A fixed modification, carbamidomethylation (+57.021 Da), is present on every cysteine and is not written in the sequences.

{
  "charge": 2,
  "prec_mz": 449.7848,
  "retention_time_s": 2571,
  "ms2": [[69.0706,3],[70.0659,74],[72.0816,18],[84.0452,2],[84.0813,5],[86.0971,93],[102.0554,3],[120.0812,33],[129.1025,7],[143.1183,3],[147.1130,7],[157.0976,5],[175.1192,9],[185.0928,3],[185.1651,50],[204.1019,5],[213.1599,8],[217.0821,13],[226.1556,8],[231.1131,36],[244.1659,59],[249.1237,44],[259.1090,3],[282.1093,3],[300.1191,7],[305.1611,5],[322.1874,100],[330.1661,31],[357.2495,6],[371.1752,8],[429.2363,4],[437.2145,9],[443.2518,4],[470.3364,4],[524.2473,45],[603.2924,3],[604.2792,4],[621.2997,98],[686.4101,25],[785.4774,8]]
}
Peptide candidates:
1. IVSELLPK (99%)
PTMs: none | Chemical formula: C42H75N9O12 | Bond coverage: 6 of 7 | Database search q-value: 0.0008 | Protein match: Lysine--tRNA ligase (lysS, A0AAE6IV12) | Observed mass: 897.555 Da | Order not shown by the fragments: S3-E4
Fragment annotation:
70.0659 → Imm-P
72.0816 → Imm-V
84.0452 → Imm-E-H2O
84.0813 → Imm-K-NH3
86.0971 → Imm-L/I
102.0554 → Imm-E
129.1025 → y1-H2O
147.1130 → y1
185.1651 → a2
213.1599 → b2
217.0821 → internal SE
226.1556 → y2-H2O
244.1659 → y2
330.1661 → internal SEL
357.2495 → y3
429.2363 → b4
443.2518 → internal SELL
470.3364 → y4
686.4101 → y6
785.4774 → y7

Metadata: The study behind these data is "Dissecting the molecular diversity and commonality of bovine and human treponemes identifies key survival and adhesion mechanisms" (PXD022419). The sample: organism: Treponema phagedenis; material: cell pellet. Proteins were cut into peptides with trypsin. Data acquired on Q Exactive.